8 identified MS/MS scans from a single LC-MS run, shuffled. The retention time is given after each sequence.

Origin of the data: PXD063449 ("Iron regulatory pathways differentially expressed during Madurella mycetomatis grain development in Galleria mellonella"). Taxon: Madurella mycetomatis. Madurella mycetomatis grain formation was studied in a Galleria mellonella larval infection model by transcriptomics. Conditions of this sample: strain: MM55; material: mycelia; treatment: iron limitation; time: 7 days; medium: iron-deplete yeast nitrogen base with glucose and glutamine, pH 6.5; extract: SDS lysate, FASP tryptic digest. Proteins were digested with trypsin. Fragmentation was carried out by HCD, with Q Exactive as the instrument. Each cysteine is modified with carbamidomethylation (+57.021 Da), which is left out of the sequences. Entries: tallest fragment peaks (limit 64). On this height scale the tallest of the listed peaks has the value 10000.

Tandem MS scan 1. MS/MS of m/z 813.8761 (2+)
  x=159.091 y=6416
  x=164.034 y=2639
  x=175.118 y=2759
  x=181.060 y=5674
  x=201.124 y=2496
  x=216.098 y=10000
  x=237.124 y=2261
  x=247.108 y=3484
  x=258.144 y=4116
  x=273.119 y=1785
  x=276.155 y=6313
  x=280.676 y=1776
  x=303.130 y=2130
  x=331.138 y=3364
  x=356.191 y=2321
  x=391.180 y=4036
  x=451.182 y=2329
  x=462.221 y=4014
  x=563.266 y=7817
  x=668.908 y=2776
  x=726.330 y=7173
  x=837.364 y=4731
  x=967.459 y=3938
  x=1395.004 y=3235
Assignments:
ion	m/z
y2	276.155
y3	391.180
y4	462.221
y5	563.266
y6	726.330
b2	216.098
b3	303.130
y2-H2O	258.144
y7-NH3	837.364
internal QSG	273.119
internal SGW	331.138
internal NLQ	356.191
internal YTAD	451.182
W immonium	159.091
Proposed peptides:
1. SQSGWNLQYTADEK | very high
RT: 37.6 min

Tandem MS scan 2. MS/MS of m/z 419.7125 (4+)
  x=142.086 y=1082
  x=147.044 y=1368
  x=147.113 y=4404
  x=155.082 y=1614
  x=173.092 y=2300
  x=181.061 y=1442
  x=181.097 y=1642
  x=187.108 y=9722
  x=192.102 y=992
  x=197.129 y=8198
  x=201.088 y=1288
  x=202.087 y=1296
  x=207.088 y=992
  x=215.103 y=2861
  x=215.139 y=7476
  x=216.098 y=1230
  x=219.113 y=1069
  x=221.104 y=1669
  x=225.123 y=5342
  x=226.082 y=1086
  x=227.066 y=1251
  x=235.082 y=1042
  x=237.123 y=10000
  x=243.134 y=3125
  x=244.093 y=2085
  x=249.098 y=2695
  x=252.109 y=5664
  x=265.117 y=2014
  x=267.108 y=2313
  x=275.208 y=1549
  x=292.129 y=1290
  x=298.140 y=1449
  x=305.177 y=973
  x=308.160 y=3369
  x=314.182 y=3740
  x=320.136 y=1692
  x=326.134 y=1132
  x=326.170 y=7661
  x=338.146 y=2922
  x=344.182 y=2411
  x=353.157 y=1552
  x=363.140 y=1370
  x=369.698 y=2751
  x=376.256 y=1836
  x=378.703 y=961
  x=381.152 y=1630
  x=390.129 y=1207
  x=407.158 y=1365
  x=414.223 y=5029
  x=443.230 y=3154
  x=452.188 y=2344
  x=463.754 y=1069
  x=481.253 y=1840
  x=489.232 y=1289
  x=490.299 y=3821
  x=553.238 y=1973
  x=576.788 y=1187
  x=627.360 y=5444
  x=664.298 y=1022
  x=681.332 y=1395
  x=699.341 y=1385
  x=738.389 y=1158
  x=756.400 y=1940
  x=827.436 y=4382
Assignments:
ion	m/z
y1	147.113
y2	275.208
y3	376.256
y4	490.299
y5	627.360
y5²⁺	314.182
y6	756.400
y6²⁺	378.703
y7	827.436
y7²⁺	414.223
y8²⁺	463.754
b2	243.134
b3	344.182
y5-H2O²⁺	305.177
y6-H2O	738.389
y6-H2O²⁺	369.698
y10-NH3²⁺	576.788
b2-H2O	225.123
b3-H2O	326.170
b4-H2O	489.232
a2	215.139
internal AE-CO	173.092
internal DV-CO	187.108
internal AE	201.088
internal DV	215.103
internal NT	216.098
internal TY-CO	237.123
internal QD	244.093
internal EH-H2O	249.098
internal HN	252.109
internal TY	265.117
internal EH	267.108
internal YQ	292.129
internal AEH-H2O	320.136
internal AEH	338.146
internal HNT	353.157
internal EHN-H2O	363.140
internal EHN	381.152
internal YQD	407.158
internal AEHN	452.188
internal HNTK	481.253
Proposed peptides:
1. ELTYQDVAEHNTKK | very high
RT: 21.0 min

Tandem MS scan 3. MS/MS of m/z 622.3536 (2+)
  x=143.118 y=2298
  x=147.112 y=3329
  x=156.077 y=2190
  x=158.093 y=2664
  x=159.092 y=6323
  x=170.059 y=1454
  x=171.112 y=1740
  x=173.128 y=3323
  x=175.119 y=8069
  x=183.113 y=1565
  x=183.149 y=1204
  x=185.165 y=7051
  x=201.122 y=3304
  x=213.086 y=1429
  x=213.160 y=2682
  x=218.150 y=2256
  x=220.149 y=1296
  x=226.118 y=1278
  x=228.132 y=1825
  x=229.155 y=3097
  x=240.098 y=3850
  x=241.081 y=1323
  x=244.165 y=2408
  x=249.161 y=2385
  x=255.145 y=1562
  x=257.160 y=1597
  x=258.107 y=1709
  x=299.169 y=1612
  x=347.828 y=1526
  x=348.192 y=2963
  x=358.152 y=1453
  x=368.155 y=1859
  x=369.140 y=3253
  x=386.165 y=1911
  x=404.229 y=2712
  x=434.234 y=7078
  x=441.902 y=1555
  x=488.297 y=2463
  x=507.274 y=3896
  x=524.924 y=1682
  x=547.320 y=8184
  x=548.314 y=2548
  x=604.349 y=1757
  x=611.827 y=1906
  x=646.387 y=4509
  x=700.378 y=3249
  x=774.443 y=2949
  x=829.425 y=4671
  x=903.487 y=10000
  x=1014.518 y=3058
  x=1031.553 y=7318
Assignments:
ion	m/z
y1	175.119
y4	434.234
y5	547.320
y6	646.387
y7	774.443
y8	903.487
y9	1031.553
b2	213.160
y1-NH3	158.093
y9-NH3	1014.518
y9-H2O²⁺	507.274
a2	185.165
internal LG-CO	143.118
internal LG	171.112
internal VQ	228.132
internal QE-H2O	240.098
internal QE	258.107
internal QEQ-H2O	368.155
internal QEQ	386.165
Proposed peptides:
1. IVQEQVLGTTR | very high
RT: 26.9 min

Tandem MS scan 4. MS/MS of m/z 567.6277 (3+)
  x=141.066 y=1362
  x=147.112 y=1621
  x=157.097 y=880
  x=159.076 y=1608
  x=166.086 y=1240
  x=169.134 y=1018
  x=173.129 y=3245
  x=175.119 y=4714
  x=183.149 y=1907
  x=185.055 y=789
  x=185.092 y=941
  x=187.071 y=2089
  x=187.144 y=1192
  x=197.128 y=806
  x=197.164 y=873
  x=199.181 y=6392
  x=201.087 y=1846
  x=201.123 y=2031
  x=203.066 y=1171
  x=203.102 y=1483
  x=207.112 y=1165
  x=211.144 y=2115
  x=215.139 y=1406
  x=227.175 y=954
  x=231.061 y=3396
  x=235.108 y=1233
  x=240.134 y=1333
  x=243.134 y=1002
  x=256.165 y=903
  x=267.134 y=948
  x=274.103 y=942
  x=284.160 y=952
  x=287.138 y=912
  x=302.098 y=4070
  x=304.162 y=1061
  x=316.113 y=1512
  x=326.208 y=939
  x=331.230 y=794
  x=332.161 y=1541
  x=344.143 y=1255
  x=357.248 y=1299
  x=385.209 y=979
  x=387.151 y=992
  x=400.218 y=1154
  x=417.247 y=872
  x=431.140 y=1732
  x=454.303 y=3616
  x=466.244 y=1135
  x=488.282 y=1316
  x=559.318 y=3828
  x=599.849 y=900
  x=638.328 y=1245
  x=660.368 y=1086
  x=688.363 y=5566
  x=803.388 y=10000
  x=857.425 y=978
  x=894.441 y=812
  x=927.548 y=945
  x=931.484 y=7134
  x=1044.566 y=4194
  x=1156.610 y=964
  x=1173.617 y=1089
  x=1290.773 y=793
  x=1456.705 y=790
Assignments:
ion	m/z
y1	175.119
y2	304.162
y3	417.247
y4	488.282
y5	559.318
y6	688.363
y7	803.388
y8	931.484
y8²⁺	466.244
y9	1044.566
y10	1173.617
b2	227.175
y2-NH3	287.138
y3-NH3	400.218
y13-H2O	1456.705
a2	199.181
internal DA-CO	159.076
internal DA	187.071
internal AE	201.087
internal DD-CO	203.066
internal EL-CO	215.139
internal DD	231.061
internal EL	243.134
internal AAL	256.165
internal DDA	302.098
internal DAE	316.113
internal LDD	344.143
internal EAAL	385.209
internal DEAA	387.151
internal DDAE	431.140
Proposed peptides:
1. LLDDAELKDEAALER | very high
RT: 40.7 min

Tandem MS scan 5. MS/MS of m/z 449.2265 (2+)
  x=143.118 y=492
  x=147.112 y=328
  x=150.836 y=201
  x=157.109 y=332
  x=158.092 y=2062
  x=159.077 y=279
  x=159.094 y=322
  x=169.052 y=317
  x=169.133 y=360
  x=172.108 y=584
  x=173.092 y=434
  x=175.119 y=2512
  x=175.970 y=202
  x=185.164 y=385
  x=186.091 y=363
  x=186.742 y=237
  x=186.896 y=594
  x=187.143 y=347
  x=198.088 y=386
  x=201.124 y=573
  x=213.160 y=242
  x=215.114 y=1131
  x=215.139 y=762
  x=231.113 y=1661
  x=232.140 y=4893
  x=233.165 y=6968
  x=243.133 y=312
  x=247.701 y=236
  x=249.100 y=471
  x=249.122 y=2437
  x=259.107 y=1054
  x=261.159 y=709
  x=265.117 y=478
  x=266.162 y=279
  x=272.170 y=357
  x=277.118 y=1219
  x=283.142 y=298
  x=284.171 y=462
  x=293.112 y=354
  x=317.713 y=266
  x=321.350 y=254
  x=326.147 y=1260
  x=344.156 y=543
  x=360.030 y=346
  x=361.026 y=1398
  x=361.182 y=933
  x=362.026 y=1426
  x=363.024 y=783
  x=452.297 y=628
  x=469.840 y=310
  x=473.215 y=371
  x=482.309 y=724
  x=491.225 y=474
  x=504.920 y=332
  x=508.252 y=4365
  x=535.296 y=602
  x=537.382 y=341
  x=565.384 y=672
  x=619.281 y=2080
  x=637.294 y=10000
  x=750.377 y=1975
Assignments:
ion	m/z
y1	175.119
y2	232.140
y3	361.182
y4	508.252
y5	637.294
y6	750.377
b2	261.159
y1-H2O	157.109
y1-NH3	158.092
y2-NH3	215.114
y3-NH3	344.156
y4-NH3	491.225
y5-H2O	619.281
a2	233.165
internal IE-CO	215.139
internal IE	243.133
internal EF-CO	249.122
internal EF-H2O	259.107
internal EF	277.118
y1-NH3+i	159.094
Proposed peptides:
1. FIEFEGR | very high
RT: 34.5 min

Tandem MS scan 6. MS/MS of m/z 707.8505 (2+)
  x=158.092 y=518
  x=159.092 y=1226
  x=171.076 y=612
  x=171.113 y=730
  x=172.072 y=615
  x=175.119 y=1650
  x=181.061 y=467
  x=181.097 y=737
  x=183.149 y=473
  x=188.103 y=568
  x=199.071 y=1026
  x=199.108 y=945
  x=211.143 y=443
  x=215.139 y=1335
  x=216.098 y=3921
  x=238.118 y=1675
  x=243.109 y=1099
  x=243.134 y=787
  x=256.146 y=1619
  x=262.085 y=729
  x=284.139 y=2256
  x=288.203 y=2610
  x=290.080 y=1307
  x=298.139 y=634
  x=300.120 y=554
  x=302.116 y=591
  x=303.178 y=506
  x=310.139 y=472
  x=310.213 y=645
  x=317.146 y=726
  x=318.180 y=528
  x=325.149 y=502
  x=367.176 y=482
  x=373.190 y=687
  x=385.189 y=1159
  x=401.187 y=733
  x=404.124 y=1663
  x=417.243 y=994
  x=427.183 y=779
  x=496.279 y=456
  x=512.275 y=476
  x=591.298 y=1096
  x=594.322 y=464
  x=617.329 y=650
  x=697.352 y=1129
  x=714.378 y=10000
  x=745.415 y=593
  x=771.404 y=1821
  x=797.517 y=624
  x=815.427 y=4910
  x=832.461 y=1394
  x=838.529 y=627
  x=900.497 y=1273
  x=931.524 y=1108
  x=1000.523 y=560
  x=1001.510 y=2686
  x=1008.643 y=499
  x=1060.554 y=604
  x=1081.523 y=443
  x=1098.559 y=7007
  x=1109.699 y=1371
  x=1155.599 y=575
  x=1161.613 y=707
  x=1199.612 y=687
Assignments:
ion	m/z
y1	175.119
y2	288.203
y3	417.243
y5	617.329
y6	714.378
y7	815.427
y8	1001.510
y9	1098.559
y10	1199.612
b2	216.098
b3	317.146
y1-NH3	158.092
y6-NH3	697.352
y9-NH3	1081.523
y10-H2O²⁺	591.298
b2-NH3	199.071
b3-NH3	300.120
a2	188.103
internal TP-CO	171.113
internal TP-H2O	181.097
internal TP	199.108
internal EL-CO	215.139
internal EL	243.134
internal PW-CO	256.146
internal PW	284.139
internal PAE	298.139
internal TPW-H2O	367.176
internal TPW	385.189
internal PAEE	427.183
W immonium	159.092
Proposed peptides:
1. TNTPWTPAEELR | very high
RT: 44.0 min

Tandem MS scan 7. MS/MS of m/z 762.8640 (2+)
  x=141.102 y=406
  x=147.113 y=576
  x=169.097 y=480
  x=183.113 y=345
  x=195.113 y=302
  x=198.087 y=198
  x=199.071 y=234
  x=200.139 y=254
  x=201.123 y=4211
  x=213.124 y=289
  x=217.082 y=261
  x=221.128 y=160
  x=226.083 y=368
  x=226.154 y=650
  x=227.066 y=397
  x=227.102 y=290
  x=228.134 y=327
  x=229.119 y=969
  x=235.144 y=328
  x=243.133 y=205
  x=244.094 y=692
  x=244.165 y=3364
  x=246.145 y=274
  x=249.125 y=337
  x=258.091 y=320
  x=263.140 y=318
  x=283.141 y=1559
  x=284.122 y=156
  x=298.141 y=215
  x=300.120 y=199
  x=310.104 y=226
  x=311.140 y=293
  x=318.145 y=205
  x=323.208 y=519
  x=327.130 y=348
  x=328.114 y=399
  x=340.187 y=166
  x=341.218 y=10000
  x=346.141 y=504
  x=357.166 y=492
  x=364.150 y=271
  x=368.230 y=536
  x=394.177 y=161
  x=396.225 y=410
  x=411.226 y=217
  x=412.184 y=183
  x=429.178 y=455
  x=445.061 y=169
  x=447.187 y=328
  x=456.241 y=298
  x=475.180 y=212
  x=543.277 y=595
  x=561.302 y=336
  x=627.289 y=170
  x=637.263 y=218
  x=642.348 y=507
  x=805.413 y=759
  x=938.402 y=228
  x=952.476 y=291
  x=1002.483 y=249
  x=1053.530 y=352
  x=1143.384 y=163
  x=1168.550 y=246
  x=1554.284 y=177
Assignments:
ion	m/z
y1	147.113
y2	244.165
y3	341.218
y4	456.241
y5	543.277
y6	642.348
y7	805.413
y8	952.476
y9	1053.530
y10	1168.550
b2	229.119
y2-H2O	226.154
y3-H2O	323.208
a2	201.123
internal PP	195.113
internal DT-H2O	199.071
internal DT	217.082
internal TF-CO	221.128
internal YV-CO	235.144
internal QD	244.094
internal TF	249.125
internal YV	263.140
internal SDP	300.120
internal FY	311.140
internal DTF-H2O	346.141
internal DTF	364.150
internal TFY-H2O	394.177
internal TFY	412.184
Proposed peptides:
1. DLQDTFYVSDPPK | very high
RT: 52.6 min

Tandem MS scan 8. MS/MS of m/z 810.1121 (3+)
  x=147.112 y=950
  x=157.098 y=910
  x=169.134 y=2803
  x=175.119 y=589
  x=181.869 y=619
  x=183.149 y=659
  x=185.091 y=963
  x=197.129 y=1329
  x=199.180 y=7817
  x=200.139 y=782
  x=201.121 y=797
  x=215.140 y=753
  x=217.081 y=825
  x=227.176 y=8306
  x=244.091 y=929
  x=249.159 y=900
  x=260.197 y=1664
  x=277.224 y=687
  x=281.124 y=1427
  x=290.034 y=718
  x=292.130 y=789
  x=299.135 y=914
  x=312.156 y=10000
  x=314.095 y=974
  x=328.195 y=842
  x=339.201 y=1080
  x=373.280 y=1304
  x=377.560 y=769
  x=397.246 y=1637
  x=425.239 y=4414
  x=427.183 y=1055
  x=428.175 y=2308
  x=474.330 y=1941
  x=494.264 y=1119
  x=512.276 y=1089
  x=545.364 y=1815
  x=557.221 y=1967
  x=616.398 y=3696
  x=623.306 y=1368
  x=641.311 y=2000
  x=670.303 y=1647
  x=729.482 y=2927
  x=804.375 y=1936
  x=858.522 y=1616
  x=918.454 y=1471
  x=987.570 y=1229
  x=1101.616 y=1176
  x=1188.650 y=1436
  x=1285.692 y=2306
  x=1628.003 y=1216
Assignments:
ion	m/z
y1	147.112
y2	260.197
y3	373.280
y4	474.330
y5	545.364
y6	616.398
y7	729.482
y8	858.522
y9	987.570
y10	1101.616
y11	1188.650
y12	1285.692
b2	227.176
a2	199.180
internal PS-CO	157.098
internal PV-CO	169.134
internal PS	185.091
internal PV	197.129
internal LS	201.121
internal TL	215.140
internal SE	217.081
internal NE	244.091
internal PSN-H2O	281.124
internal PSN	299.135
internal PVD	312.156
internal IPVD	425.239
internal PSNE	428.175
internal PSNEE	557.221
internal PVDLSE	641.311
internal PSNEEI	670.303
Proposed peptides:
1. LLIPVDLSEYPSNEEIAATLLK | very high
RT: 95.5 min